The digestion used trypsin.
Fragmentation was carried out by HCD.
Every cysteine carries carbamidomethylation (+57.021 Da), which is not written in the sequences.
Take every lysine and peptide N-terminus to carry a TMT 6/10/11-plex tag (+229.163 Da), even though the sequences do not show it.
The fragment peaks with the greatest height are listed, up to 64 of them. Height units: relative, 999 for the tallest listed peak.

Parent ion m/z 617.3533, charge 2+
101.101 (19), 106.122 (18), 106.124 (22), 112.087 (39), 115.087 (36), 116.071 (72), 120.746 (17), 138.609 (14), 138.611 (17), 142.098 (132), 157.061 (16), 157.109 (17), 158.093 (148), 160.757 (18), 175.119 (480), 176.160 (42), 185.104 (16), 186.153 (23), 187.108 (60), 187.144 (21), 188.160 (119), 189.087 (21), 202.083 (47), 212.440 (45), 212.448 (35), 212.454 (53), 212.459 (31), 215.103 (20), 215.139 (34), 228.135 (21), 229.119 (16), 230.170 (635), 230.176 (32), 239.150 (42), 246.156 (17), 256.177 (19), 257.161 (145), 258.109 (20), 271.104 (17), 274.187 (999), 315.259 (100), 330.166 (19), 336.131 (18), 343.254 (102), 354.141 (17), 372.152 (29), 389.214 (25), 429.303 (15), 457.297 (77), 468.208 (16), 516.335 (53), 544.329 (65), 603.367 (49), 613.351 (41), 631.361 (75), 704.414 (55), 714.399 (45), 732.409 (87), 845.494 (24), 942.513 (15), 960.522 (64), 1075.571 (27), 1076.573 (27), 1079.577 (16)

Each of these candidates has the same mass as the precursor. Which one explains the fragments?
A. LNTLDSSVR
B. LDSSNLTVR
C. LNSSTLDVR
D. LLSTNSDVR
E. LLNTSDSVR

The answer is C.

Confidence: 99%
Fragment assignments: {"imm(R-NH3)": 112.09, "y1-H2O": 157.11, "y1-NH3": 158.09, "y1": 175.12, "DV-CO internal": 187.11, "TL-CO internal": 187.14, "ST internal": 189.09, "NS internal": 202.08, "DV internal": 215.10, "TL internal": 215.14, "LD internal": 229.12, "intact tag": 230.17, "y2-H2O": 256.18, "y2-NH3": 257.16, "y2": 274.19, "a1": 315.26, "TLD internal": 330.17, "b1": 343.25, "y3": 389.21, "a2": 429.30, "b2": 457.30, "a3": 516.34, "b3": 544.33, "a4": 603.37, "b4-H2O": 613.35, "b4": 631.36, "a5": 704.41, "b5-H2O": 714.40, "b5": 732.41, "b6": 845.49, "b7-H2O": 942.51, "b7": 960.52}